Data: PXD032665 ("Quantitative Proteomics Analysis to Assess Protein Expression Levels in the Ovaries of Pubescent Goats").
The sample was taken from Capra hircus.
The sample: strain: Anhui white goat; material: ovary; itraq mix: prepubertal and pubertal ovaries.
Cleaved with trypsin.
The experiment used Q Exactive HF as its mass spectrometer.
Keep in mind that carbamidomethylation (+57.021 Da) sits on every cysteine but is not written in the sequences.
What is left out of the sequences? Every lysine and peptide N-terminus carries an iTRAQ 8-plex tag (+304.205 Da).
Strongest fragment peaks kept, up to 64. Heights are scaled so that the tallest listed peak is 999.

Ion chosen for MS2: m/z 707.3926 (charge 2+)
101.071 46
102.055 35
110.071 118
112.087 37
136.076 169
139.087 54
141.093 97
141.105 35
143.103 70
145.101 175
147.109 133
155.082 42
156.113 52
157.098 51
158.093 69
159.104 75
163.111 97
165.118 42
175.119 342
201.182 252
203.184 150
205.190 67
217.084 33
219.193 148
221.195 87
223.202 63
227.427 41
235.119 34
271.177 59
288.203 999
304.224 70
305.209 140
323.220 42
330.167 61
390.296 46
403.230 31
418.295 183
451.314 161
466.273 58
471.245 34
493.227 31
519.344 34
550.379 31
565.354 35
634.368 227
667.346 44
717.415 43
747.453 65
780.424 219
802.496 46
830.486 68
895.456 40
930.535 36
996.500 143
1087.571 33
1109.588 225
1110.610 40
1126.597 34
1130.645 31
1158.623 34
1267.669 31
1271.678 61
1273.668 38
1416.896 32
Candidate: ITDLYTDLR, probability 0.99
PTMs: only the fixed ones
Formula: C56[13C]7H104N15[15N]O20
Precursor mass error: -7.9 ppm
Explained intensity: 47%
Bond coverage: 7 of 8
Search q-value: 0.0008
Protein's organism: Capra hircus
Labelled peaks:
101.071 46 [unassigned]
102.055 35 [unassigned]
110.071 118 [unassigned]
112.087 37 [immonium R-17]
136.076 169 [immonium Y]
139.087 54 [unassigned]
141.093 97 [unassigned]
141.105 35 [unassigned]
143.103 70 [unassigned]
145.101 175 [unassigned]
147.109 133 [unassigned]
155.082 42 [unassigned]
156.113 52 [unassigned]
157.098 51 [unassigned]
158.093 69 [y1-17]
159.104 75 [unassigned]
163.111 97 [unassigned]
165.118 42 [unassigned]
175.119 342 [y1]
201.182 252 [unassigned]
203.184 150 [unassigned]
205.190 67 [unassigned]
217.084 33 [int TD]
219.193 148 [unassigned]
221.195 87 [unassigned]
223.202 63 [unassigned]
227.427 41 [unassigned]
235.119 34 [unassigned]
271.177 59 [y2-17]
288.203 999 [y2]
304.224 70 [unassigned]
305.209 140 [unassigned]
323.220 42 [unassigned]
330.167 61 [int TDL]
390.296 46 [a1]
403.230 31 [y3]
418.295 183 [b1]
451.314 161 [unassigned]
466.273 58 [unassigned]
471.245 34 [unassigned]
493.227 31 [int TDLY]
519.344 34 [b2]
550.379 31 [unassigned]
565.354 35 [unassigned]
634.368 227 [b3]
667.346 44 [y5]
717.415 43 [unassigned]
747.453 65 [b4]
780.424 219 [y6]
802.496 46 [unassigned]
830.486 68 [unassigned]
895.456 40 [y7]
930.535 36 [unassigned]
996.500 143 [y8]
1087.571 33 [unassigned]
1109.588 225 [unassigned]
1110.610 40 [unassigned]
1126.597 34 [b7]
1130.645 31 [unassigned]
1158.623 34 [unassigned]
1267.669 31 [unassigned]
1271.678 61 [unassigned]
1273.668 38 [unassigned]
1416.896 32 [unassigned]